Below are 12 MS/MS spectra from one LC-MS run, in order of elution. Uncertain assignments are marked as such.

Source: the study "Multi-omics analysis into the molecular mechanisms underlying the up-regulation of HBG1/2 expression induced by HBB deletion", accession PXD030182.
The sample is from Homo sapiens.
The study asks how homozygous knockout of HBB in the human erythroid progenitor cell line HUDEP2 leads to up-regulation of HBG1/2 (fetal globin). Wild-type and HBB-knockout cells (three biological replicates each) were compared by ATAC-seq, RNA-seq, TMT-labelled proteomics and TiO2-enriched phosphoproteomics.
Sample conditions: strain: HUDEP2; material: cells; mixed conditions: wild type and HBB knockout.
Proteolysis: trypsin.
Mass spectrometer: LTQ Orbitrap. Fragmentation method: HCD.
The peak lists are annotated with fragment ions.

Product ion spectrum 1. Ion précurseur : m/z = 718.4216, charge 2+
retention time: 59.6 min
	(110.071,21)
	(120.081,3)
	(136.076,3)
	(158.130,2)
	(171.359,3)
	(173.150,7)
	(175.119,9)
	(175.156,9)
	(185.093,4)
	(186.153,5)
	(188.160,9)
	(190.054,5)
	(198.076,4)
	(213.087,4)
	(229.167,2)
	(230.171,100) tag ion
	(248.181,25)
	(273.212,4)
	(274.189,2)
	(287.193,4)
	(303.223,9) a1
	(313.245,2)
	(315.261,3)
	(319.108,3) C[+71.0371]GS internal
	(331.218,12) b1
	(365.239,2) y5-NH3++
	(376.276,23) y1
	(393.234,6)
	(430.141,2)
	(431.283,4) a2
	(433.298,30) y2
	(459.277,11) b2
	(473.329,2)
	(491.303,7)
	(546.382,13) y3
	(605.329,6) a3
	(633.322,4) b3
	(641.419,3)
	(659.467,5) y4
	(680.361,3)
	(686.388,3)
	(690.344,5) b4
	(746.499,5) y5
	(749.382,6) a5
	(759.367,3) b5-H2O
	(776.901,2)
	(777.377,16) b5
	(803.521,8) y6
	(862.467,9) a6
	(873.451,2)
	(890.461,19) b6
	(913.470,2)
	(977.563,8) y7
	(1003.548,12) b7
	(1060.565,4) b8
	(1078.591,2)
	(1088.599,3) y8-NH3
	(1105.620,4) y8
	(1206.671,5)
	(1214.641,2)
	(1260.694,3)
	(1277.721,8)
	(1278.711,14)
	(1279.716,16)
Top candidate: [+229.1629]-TQC[+71.0371]GSLIGK[+229.1629] (probable, 90%)

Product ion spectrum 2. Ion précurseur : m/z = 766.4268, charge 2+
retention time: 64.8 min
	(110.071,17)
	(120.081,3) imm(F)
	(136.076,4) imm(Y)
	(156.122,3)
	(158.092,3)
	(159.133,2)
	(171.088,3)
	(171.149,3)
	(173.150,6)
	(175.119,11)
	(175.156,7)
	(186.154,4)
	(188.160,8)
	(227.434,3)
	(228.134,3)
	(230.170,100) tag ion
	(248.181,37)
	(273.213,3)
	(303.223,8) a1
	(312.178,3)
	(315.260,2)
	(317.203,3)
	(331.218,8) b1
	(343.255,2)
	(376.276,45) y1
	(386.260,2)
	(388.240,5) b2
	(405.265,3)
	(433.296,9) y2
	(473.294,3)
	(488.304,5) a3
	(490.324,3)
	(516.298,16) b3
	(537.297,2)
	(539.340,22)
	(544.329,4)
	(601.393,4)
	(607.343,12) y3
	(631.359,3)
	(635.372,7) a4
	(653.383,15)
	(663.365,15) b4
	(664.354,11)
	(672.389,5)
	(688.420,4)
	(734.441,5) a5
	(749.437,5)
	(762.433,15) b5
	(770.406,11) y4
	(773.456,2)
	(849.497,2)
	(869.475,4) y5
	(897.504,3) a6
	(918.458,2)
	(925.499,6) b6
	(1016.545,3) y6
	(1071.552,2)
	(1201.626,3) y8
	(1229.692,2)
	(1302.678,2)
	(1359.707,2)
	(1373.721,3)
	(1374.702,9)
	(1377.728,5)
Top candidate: [+229.1629]-TGQFVYC[+71.0371]GK[+229.1629] (probable, 90%)

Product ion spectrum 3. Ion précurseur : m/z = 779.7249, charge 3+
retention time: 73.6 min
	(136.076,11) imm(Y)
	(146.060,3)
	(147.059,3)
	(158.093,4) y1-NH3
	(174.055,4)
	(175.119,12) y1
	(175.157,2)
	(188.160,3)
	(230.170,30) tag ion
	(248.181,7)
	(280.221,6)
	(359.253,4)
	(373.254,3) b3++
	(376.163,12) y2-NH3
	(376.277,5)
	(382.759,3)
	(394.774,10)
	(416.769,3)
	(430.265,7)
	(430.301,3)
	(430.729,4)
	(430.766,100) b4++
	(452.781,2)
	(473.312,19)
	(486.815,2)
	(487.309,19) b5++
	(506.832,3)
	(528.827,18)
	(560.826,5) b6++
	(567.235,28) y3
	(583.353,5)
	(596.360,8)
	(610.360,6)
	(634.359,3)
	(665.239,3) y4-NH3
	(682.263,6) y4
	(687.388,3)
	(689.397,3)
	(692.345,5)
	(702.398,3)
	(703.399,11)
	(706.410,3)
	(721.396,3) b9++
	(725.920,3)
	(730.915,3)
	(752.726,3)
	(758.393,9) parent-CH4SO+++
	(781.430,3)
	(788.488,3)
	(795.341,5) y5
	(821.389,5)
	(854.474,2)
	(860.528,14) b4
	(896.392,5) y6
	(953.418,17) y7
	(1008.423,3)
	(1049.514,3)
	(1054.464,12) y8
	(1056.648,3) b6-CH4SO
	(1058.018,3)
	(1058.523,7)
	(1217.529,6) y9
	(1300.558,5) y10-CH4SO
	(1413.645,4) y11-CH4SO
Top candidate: [+229.1629]-K[+229.1629]GTDIM[+15.9949]YTGTLDC[+71.0371]W[+31.9898]R (uncertain, 40%)

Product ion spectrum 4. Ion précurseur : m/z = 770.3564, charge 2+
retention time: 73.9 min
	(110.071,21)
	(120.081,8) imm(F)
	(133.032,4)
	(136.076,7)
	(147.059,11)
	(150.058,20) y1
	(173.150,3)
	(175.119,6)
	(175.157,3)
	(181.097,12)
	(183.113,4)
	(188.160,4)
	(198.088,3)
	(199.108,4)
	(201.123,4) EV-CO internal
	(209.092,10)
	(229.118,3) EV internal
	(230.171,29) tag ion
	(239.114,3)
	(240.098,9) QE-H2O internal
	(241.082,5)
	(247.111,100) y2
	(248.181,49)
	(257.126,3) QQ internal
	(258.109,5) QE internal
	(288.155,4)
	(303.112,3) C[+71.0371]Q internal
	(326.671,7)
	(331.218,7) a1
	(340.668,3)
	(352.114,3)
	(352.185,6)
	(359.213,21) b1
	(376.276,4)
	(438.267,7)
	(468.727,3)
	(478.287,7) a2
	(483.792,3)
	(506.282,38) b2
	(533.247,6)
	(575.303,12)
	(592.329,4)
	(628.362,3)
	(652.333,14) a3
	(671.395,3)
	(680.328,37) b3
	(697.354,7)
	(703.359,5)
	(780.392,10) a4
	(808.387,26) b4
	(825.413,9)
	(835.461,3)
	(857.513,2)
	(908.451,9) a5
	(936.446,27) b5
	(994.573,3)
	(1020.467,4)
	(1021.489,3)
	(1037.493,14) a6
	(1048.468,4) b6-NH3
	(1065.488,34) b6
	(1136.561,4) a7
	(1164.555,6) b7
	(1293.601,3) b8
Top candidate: [+229.1629]-EFC[+71.0371]QQEVEPM (probable, 90%)

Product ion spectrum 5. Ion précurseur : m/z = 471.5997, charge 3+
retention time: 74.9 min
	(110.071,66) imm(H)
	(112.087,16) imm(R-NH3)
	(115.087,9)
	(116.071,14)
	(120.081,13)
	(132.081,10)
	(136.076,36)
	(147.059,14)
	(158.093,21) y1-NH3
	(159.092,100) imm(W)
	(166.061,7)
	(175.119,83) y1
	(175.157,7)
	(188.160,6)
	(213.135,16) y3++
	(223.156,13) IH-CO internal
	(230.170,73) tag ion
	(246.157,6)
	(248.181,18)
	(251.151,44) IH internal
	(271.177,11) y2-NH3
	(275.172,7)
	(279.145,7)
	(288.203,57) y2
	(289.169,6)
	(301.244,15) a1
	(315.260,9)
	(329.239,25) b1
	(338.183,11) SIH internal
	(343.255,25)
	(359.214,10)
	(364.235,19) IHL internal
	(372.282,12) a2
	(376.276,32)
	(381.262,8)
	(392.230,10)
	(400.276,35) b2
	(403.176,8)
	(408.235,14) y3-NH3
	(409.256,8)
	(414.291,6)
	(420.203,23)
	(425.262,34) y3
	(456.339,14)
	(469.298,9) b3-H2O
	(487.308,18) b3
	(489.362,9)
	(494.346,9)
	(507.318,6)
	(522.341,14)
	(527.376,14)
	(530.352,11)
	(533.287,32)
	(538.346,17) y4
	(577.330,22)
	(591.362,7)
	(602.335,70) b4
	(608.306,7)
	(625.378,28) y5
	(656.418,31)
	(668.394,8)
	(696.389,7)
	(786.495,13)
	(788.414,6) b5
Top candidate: [TMT6plex]-VASDWSIHLR (secure, 99%)
Formula: C61[13C]4H102N17[15N]O17

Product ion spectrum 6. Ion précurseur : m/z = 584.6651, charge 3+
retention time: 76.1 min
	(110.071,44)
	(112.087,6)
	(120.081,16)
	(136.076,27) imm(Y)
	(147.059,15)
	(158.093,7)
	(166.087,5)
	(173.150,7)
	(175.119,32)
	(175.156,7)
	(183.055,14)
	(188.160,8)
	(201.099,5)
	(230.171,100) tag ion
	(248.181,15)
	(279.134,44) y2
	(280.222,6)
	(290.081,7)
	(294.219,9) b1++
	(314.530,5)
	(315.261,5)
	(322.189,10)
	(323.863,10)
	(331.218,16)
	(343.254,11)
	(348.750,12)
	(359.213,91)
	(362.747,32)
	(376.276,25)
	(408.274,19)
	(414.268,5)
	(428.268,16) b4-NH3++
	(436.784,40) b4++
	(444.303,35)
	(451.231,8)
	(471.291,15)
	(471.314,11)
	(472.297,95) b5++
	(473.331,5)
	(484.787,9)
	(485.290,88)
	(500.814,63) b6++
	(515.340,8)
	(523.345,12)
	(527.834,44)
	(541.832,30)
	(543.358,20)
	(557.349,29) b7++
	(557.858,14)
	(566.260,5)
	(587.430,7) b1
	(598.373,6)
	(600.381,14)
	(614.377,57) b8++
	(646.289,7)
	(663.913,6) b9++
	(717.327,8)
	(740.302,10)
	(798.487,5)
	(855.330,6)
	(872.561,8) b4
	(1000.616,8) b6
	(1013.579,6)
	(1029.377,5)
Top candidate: [TMT6plex]-K[TMT6plex]AVDAGLNVM[Oxidation]PY (secure, 99%)
Formula: C73[13C]8H132N16[15N]2O22S

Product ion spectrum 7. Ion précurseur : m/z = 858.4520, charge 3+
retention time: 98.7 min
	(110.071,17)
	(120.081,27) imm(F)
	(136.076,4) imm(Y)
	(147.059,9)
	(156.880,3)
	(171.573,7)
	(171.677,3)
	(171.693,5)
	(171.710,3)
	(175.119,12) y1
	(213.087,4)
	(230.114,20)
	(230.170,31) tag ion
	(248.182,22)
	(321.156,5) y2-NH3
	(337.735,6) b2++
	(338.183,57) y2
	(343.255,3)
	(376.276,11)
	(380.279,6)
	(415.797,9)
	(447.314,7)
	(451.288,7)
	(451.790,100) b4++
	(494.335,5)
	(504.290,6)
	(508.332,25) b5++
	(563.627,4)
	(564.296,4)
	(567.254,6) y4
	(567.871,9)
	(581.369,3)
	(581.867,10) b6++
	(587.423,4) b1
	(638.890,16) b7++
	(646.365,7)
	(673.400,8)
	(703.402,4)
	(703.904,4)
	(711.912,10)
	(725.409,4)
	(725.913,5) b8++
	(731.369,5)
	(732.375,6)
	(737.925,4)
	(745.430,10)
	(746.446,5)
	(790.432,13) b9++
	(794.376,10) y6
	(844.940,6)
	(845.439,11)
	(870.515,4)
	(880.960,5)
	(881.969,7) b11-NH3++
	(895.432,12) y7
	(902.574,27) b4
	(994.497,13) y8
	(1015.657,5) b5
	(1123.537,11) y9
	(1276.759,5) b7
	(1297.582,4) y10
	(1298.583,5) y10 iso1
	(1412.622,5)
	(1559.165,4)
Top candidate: [+229.1629]-K[+229.1629]SLDLFNC[+71.0371]EVTNLNDYR (probable, 90%)

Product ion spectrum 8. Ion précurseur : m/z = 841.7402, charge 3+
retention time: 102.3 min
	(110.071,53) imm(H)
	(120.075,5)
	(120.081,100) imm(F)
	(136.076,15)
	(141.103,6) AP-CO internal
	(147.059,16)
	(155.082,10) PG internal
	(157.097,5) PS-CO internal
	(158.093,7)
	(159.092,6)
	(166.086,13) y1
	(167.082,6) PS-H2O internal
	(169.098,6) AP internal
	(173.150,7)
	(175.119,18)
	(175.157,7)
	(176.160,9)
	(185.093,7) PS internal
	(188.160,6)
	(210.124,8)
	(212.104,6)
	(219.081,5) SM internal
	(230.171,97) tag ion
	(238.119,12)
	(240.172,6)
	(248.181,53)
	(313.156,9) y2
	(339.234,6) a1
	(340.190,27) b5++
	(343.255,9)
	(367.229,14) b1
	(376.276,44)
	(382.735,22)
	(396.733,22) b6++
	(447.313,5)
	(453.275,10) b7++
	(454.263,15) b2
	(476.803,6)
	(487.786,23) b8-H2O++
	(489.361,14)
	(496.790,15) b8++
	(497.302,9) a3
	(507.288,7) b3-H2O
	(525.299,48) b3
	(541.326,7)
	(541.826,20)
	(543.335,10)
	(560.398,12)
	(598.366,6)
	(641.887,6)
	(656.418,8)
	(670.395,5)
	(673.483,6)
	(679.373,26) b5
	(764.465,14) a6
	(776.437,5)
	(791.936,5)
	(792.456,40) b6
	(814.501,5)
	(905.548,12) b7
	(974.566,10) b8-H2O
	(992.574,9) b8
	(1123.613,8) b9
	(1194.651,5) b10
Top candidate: [+229.1629]-HSAPGLLSMANSGPSTNGC[+71.0371]QFF (probable, 90%)

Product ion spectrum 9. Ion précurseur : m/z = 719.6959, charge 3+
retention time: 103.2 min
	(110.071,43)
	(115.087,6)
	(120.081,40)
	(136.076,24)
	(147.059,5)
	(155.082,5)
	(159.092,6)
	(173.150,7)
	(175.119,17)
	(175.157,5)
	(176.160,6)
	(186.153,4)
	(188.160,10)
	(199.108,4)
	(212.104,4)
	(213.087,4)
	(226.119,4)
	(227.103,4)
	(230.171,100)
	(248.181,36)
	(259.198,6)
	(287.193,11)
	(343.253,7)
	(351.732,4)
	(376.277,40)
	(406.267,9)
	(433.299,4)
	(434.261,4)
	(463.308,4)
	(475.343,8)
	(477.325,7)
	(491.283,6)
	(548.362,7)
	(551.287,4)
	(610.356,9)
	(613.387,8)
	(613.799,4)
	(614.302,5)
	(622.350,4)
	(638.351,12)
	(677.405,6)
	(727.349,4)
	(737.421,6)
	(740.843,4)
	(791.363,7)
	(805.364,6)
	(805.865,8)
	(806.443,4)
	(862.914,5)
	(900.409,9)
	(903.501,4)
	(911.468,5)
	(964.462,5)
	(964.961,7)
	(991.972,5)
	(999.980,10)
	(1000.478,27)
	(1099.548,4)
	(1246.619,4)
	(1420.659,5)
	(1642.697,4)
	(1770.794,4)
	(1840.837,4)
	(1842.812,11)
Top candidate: no peptide assigned

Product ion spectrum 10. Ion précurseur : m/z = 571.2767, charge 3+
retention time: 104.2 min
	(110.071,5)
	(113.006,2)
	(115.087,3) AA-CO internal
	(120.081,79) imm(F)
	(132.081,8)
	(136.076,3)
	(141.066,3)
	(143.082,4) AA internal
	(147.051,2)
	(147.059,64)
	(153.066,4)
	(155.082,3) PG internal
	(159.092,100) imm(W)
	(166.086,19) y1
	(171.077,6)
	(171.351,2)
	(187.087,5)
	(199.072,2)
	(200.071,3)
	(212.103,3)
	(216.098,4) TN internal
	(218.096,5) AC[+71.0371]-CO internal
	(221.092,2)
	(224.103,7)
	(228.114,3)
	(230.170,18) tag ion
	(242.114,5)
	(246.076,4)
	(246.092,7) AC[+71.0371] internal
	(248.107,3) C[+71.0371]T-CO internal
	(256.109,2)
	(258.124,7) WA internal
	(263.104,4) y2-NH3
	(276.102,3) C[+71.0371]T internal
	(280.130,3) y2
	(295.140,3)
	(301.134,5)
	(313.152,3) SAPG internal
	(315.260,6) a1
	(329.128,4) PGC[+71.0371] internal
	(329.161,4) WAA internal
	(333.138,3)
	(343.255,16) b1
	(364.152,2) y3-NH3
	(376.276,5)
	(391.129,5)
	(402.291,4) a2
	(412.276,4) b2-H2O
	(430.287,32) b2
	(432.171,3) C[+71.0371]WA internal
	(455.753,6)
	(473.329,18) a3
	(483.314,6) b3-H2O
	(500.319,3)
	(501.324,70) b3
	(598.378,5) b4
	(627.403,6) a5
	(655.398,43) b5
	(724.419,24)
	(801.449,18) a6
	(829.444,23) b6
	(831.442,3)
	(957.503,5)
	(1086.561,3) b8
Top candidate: [+229.1629]-LSAPGC[+71.0371]WAAC[+71.0371]TNF (probable, 90%)

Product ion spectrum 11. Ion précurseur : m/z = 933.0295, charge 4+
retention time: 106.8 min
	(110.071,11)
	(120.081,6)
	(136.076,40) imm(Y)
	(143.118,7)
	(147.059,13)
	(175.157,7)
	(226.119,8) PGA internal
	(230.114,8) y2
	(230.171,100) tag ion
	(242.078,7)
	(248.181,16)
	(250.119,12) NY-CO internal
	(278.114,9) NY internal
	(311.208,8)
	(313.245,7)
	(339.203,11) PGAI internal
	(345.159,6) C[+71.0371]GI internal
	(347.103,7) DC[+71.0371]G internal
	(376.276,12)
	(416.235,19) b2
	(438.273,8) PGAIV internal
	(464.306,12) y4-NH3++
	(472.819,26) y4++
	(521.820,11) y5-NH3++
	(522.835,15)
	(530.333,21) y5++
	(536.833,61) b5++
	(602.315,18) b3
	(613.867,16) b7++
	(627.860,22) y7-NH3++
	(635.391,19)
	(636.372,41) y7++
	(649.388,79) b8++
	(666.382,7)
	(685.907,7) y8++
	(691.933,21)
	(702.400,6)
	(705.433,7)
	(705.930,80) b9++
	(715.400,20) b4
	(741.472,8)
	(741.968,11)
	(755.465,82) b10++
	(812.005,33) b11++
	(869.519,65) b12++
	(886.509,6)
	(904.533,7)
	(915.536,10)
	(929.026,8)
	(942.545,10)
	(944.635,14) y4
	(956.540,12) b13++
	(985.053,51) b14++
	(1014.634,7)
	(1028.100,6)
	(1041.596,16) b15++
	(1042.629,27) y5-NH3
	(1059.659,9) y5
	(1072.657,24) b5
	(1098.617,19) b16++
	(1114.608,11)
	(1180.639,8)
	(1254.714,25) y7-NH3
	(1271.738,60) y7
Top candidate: [+229.1629]-GEWIK[+229.1629]PGAIVIDC[+71.0371]GINYVPDDK[+229.1629]K[+229.1629]PN (probable, 90%)

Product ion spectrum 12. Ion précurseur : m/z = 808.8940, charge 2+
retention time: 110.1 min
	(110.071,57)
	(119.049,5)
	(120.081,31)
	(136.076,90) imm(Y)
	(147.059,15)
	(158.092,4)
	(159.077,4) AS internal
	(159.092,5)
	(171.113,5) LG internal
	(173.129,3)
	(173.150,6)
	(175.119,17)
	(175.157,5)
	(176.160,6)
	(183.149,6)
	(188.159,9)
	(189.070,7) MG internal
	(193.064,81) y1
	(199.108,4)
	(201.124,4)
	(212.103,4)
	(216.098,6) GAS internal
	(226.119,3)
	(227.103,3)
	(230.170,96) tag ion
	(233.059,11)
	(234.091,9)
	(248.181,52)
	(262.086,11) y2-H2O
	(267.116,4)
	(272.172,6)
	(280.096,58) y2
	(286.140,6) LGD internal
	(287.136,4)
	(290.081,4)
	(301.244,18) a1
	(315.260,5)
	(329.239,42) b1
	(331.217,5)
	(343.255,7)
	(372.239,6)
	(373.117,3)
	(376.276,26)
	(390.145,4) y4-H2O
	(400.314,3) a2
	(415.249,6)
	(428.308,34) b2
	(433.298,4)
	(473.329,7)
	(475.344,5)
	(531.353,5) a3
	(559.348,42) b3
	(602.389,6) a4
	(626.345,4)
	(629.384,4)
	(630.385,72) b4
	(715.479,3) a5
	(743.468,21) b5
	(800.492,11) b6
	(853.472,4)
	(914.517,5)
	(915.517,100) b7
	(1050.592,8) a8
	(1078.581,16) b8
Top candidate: [+229.1629]-VVMALGDYMGASC[+71.0371] (probable, 90%)